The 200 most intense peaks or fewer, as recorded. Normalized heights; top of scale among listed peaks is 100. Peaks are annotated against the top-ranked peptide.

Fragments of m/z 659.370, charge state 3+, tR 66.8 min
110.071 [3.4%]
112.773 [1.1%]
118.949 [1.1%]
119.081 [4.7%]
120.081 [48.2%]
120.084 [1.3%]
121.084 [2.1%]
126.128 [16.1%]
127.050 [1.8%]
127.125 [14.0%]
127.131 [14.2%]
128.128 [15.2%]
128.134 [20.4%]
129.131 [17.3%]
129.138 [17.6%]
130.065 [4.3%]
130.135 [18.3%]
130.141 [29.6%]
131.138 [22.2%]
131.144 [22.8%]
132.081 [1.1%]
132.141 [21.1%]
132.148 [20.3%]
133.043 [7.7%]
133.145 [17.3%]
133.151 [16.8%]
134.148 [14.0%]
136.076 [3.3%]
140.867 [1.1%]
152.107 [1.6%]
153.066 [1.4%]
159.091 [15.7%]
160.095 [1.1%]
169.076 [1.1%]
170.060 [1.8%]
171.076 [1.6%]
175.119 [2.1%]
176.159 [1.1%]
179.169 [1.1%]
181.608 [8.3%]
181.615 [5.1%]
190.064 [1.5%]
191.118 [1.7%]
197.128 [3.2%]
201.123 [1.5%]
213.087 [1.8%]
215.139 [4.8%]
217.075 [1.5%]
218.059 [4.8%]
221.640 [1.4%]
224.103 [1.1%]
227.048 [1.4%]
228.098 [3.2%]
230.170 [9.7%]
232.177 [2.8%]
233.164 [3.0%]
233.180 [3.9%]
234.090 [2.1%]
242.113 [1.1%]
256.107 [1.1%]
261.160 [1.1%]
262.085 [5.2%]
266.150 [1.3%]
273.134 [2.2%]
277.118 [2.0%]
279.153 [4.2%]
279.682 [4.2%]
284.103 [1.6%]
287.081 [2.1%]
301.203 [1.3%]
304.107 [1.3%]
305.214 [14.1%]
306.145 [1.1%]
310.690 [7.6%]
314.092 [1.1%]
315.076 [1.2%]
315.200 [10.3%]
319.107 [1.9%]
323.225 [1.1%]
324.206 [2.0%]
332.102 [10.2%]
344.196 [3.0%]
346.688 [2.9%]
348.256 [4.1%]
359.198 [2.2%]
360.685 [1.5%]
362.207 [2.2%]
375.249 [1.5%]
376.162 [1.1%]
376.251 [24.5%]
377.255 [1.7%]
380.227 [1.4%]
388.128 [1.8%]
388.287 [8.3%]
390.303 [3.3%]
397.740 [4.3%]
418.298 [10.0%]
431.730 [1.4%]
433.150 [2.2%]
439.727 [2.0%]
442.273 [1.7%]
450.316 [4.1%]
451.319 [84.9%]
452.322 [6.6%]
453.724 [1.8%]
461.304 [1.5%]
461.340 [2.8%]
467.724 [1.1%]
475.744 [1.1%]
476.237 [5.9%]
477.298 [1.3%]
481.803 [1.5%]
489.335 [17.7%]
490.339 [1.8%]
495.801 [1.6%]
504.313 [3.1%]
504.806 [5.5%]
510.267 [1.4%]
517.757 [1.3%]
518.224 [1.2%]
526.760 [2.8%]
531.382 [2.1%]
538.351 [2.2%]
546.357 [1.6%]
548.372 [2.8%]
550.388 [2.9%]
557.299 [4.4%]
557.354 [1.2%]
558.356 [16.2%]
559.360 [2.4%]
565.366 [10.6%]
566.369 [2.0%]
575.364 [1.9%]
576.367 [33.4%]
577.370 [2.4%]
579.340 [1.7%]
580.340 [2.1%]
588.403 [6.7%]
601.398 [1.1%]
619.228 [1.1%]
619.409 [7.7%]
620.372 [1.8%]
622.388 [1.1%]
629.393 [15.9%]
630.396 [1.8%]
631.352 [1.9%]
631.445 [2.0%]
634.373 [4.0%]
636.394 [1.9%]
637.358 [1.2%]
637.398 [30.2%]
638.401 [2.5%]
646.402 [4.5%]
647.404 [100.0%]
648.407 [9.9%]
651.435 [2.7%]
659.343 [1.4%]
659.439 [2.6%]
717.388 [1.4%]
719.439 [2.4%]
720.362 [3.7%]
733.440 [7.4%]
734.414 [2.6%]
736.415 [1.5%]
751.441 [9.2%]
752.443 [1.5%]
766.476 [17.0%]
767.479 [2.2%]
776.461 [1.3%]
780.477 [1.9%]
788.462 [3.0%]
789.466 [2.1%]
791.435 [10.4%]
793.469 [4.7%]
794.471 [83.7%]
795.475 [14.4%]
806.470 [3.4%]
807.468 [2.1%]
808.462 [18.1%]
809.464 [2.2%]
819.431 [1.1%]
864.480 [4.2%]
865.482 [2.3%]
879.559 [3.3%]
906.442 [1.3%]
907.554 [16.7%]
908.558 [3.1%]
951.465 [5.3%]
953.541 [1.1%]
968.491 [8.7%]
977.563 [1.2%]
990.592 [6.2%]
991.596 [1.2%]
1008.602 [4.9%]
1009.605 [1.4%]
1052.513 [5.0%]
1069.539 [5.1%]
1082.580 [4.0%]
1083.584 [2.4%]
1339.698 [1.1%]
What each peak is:
m/z 647.404: b(4)
m/z 451.319: y(1)
m/z 794.471: b(5)
m/z 120.081: Imm-F
m/z 576.367: b(3)
m/z 637.398: y(2)
m/z 130.141: tag reporter
m/z 376.251: b(1)
m/z 131.144: tag reporter
m/z 131.138: tag reporter
m/z 132.141: tag reporter
m/z 128.134: tag reporter
m/z 132.148: tag reporter
m/z 130.135: tag reporter
m/z 808.462: y(4)
m/z 489.335: b(2)
m/z 129.138: tag reporter
m/z 133.145: tag reporter
m/z 129.131: tag reporter
m/z 766.476: a(5)
m/z 133.151: tag reporter
m/z 907.554: b(6)
m/z 558.356: b(3)-H2O
m/z 126.128: tag reporter
m/z 629.393: b(4)-H2O
m/z 159.091: Imm-W
m/z 128.128: tag reporter
m/z 795.475: b(5) iso1
m/z 127.131: tag reporter
m/z 305.214: tag ion
m/z 134.148: tag reporter
m/z 127.125: tag reporter
m/z 791.435: y(4)-NH3
m/z 332.102: int C(+57.02)GN
m/z 648.407: b(4) iso1
m/z 751.441: y(3)
m/z 968.491: y(5)
m/z 133.043: Imm-C(cam)
m/z 619.409: a(4)
m/z 310.690: y(2)-NH3++
m/z 452.322: y(1) iso1
m/z 990.592: b(7)-H2O
m/z 476.237: y(5)-NH3++
m/z 951.465: y(5)-NH3
m/z 262.085: int TC(+57.02)
m/z 1069.539: y(6)
m/z 1052.513: y(6)-NH3
m/z 1008.602: b(7)
m/z 218.059: int C(+57.02)G
m/z 215.139: int LT
m/z 348.256: a(1)
m/z 879.559: a(6)
m/z 197.128: int LT-H2O
m/z 908.558: b(6) iso1
m/z 344.196: int FLT-H2O
m/z 233.164: int FL-CO
m/z 548.372: a(3)
m/z 461.340: a(2)
m/z 526.760: y(6)-NH3++
m/z 734.414: y(3)-NH3
m/z 638.401: y(2) iso1
m/z 577.370: b(3) iso1
m/z 559.360: b(3)-H2O iso1
m/z 362.207: int FLT
m/z 809.464: y(4) iso1
m/z 433.150: int TC(+57.02)GN
m/z 767.479: a(5) iso1
m/z 121.084: Imm-F iso1
m/z 234.090: int TC(+57.02)-CO
m/z 319.107: int TC(+57.02)G
m/z 630.396: b(4)-H2O iso1
m/z 620.372: y(2)-NH3
m/z 490.339: b(2) iso1
m/z 377.255: b(1) iso1
m/z 201.123: int LS
m/z 190.064: int C(+57.02)G-CO
m/z 752.443: y(3) iso1
m/z 1009.605: b(7) iso1
m/z 776.461: b(5)-H2O
m/z 991.596: b(7)-H2O iso1
m/z 160.095: Imm-W iso1
m/z 261.160: int FL
m/z 1339.698: b(10)
m/z 306.145: int SAF
What it could be: {"(+304.21)-ALSAFLTC(+57.02)GNWK(+304.21)": "firm"}
Formula: C78[13C]14H144N18[15N]4O23S
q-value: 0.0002
Protein's organism: Homo sapiens

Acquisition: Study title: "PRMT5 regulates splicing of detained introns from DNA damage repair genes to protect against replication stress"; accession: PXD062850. Sample source (organism): Homo sapiens. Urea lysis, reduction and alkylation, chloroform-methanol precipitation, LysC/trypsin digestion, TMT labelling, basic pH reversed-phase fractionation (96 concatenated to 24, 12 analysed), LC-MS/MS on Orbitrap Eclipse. Experimental condition: material: Merkel cell carcinoma cells. Protease used: trypsin. Precursors were fragmented using HCD; instrument: Orbitrap Eclipse.